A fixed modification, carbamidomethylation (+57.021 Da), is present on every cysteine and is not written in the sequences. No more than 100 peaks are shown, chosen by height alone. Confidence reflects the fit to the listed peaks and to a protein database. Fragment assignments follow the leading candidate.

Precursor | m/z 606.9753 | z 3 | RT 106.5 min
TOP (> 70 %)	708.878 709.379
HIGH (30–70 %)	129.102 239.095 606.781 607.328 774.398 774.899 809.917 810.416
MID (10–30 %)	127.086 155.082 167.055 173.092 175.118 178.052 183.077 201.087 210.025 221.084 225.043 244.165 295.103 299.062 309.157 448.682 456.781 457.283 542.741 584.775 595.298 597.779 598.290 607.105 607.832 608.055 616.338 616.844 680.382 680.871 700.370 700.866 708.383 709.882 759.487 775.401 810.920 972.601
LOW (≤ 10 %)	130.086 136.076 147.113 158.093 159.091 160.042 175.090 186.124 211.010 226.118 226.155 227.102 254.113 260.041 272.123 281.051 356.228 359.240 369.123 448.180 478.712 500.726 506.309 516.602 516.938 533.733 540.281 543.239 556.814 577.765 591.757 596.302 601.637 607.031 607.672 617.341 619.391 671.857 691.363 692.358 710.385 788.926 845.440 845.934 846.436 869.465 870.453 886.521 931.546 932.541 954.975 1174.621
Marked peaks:
- 175.118: y1+ +R
- 359.240: y3+ +AL
- 506.309: y4+ +F
- 619.391: y5+ +L
- 456.781: y7++ +RH
- 616.338: y10++ +GFD
- 708.878: y12++ +GQ
- 774.398: y13++ +M
- 516.602: y13+++
- 809.917: y14++ +A
- 540.281: y14+++
- 845.440: y15++ +A
- 201.087: b2+ +EA
- 272.123: b3+ +A
- 158.093: y1-NH3+
- 671.857: y11-NH3++
- 700.370: y12-NH3++
- 183.077: b2-H2O+
- 254.113: b3-H2O+
- 591.757: b11-H2O++
- 173.092: a2+
- 448.180: internal QGFD
- 457.283: y7++ isotope
- 516.938: y13+++ isotope
- 616.844: y10++ isotope
- 617.341: y10++ 2nd isotope
- 700.866: y12-NH3++ isotope
- 709.379: y12++ isotope
- 709.882: y12++ 2nd isotope
- 710.385: y12++ 3rd isotope
- 774.899: y13++ isotope
- 775.401: y13++ 2nd isotope
- 810.416: y14++ isotope
- 810.920: y14++ 2nd isotope
- 845.934: y15++ isotope
- 846.436: y15++ 2nd isotope
Candidate sequences: {"EAAMGQGFDRHLFALR": 0.99}
PTMs: none; Precursor error: +2.5 ppm; Share of listed intensity explained: 49%; Backbone bonds with an ion: 10 of 15; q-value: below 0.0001; Order not shown by the fragments: G5-Q6, G7-D9, R10-H11, A14-L15

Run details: Organisms in this study: Homo sapiens and Mus musculus. Enzymatic digestion was performed using trypsin. MS/MS acquired on Q Exactive.